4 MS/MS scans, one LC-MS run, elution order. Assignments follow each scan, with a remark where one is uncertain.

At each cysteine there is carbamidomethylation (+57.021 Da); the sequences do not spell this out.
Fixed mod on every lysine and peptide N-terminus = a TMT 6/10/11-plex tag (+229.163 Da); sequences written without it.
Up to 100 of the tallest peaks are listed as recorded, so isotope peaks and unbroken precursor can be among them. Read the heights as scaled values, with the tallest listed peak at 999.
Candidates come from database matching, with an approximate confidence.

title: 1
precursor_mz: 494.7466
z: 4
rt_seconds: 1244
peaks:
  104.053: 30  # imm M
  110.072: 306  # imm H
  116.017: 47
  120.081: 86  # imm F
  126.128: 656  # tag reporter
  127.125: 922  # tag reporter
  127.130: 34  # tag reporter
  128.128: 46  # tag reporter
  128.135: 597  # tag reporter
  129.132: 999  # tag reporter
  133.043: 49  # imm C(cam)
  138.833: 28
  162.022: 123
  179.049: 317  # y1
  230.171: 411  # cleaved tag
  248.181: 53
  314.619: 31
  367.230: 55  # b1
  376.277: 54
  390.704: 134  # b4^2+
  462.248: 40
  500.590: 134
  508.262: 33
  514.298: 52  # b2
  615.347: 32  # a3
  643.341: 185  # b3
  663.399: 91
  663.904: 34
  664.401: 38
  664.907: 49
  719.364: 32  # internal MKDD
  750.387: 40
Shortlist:
1. HFEHMKDDSIVC, probability 85%
Mass error: -6.3 ppm
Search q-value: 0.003
Precursor neutral mass: 1974.957 Da

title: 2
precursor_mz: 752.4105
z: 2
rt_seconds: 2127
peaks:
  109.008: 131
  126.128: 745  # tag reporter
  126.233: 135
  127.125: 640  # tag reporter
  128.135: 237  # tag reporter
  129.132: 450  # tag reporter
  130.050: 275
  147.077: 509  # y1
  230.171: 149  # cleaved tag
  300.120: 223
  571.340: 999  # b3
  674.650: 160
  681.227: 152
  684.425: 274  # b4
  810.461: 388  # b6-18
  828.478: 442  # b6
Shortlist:
1. VNQIGSVTESIQ, probability 45%
2. VNQIGSVTESLQ, probability 45%
The I/L forms fit the peaks equally well.
Precursor neutral mass: 1502.806 Da

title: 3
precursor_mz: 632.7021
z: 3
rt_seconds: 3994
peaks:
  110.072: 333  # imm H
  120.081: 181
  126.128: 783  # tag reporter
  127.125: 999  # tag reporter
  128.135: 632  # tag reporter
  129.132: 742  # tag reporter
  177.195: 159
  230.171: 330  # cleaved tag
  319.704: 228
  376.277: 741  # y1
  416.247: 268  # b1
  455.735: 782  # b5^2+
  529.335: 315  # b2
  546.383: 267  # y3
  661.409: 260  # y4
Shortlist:
1. WLHEDIVIN(deam)GIK, probability 65%
Precursor neutral mass: 1895.084 Da

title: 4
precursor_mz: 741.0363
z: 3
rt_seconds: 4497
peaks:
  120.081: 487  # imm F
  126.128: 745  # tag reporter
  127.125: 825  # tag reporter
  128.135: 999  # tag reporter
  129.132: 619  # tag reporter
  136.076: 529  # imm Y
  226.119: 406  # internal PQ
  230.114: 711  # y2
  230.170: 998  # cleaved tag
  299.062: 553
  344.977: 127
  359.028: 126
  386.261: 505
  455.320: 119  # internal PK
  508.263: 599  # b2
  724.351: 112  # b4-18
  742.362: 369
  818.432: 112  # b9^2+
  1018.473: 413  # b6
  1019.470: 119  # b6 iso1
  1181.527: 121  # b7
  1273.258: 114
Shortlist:
1. YDFSFEYPKPQMPN, probability 90%
Mass error: -4.3 ppm
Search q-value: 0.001
Precursor neutral mass: 2220.087 Da

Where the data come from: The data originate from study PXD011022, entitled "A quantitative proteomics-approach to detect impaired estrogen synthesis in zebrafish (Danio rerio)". Organism of origin: Danio rerio. Tissue homogenized in urea/thiourea/CHAPS/TEAB; TCEP reduction, iodoacetamide alkylation, overnight trypsin digestion; TMT-6plex labelling and pooling; nanoLC gradient 5–95% acetonitrile, data-dependent acquisition on Q Exactive. Sample conditions: material: liver; time: 21 days exposure. The digesting enzyme was trypsin. The instrument used was Q Exactive.